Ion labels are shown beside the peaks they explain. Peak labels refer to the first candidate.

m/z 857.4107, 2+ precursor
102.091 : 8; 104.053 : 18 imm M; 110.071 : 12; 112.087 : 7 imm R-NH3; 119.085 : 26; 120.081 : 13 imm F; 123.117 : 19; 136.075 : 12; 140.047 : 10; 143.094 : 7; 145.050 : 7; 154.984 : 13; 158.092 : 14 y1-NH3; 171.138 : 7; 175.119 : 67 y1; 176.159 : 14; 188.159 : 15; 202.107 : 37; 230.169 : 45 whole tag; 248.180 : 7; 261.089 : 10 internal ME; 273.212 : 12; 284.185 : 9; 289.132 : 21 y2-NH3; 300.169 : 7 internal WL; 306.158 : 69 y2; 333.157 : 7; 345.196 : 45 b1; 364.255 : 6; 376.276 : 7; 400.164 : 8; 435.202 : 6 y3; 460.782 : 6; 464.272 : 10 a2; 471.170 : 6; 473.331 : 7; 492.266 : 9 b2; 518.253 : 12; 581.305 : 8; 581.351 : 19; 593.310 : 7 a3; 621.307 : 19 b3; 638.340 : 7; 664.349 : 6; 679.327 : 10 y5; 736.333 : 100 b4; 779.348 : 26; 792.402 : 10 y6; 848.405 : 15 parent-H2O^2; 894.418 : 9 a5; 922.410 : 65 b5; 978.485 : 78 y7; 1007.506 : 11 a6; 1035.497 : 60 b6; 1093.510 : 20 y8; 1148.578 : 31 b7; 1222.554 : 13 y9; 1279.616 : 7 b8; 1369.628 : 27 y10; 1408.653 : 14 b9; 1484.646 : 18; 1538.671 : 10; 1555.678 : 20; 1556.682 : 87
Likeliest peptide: [TMT6plex]-DFEDWLLMEMR
Est. probability: 0.99
Modified residues: a TMT 6/10/11-plex tag on the N-terminus; Theoretical neutral mass: 1712.8105 Da; Error: -2.1 ppm; Backbone bonds with an ion: 10 of 10; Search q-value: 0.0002; Observed mass: 1712.807 Da; Residues the ladder does not order: none

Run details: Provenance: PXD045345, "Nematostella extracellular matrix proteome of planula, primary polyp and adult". The sample was obtained from Nematostella vectensis. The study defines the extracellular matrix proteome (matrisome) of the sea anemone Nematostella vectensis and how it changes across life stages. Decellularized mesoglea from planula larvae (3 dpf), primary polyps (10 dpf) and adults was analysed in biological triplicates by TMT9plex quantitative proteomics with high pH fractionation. Sample details: material: decellularized mesoglea (extracellular matrix). Digest: trypsin. Data acquired on Q Exactive.